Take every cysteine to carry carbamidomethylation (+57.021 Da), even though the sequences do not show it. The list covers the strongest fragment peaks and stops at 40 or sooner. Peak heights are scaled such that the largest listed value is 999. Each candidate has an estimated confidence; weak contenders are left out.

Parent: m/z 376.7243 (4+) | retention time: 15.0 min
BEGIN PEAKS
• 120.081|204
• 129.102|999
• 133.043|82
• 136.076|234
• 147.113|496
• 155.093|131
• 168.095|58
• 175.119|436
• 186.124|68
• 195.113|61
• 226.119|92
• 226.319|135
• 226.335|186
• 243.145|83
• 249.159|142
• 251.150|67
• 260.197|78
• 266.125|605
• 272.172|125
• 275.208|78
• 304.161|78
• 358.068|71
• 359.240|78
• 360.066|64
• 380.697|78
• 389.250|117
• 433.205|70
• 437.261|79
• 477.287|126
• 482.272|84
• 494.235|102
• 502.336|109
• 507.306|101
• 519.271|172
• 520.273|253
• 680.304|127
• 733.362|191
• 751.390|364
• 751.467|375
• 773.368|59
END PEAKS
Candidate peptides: {"HQPGGGKVQIINKK": "90%"}
Modified residues: none; Chemical formula: C66H114N22O18; Calculated mass: 1502.8681 Da; Mass error: -0.0 ppm; Matched intensity: 34%; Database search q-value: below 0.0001; Protein match: Microtubule-associated protein tau (Mapt, P19332); Location: 579-592; Taxon: Rattus norvegicus; Neutral mass: 1502.868 Da
Fragment matches: 129.102 (y1-H2O), 266.125 (b2), 147.113 (y1), 389.250 (y3), 502.336 (y4), 275.208 (y2)

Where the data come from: Derived from Rattus norvegicus. Visual cortex homogenized in 8 M urea, reduced, alkylated, trypsin digested, C18 cleanup; nanoLC on PepMap Neo C18 with Orbitrap Exploris 480, positive mode, DDA (90 min gradient) and DIA (60 min, variable 8 m/z windows). Recorded for this sample: strain: Brown Norway; material: visual cortex; treatment: orchiectomy. Digestion protease: trypsin. MS/MS acquired on Orbitrap Exploris 480.